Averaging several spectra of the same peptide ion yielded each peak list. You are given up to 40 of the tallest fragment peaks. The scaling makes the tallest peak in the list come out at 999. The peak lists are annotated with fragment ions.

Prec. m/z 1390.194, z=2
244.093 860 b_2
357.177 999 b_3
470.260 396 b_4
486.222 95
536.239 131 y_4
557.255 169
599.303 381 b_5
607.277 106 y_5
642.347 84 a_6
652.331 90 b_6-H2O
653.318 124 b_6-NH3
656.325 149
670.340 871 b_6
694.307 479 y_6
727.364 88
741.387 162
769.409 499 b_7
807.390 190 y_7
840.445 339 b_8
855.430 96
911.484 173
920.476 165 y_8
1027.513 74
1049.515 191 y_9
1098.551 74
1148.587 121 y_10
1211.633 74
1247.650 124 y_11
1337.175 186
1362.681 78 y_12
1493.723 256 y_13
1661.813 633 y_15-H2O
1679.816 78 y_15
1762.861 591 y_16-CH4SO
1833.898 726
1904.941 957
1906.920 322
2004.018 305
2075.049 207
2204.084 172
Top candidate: DQIIEAVAA[Trimethyl]M[Oxidation]SVMDVVELISAMEEK [0.99]
Modifications: trimethylation on A9 and oxidation on M10
Theoretical neutral mass: 2778.3741 Da
Share of listed intensity explained: 66%
Bonds covered: 18 of 24
From protein: Large ribosomal subunit protein bL12 (rplL, P0A7K2)
Taxon: Escherichia coli
Residues the ladder does not order: D1-Q2, A9-M10, S11-V12, M22-K25

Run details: Organism of origin: Escherichia coli. Peptide fragmentation: HCD.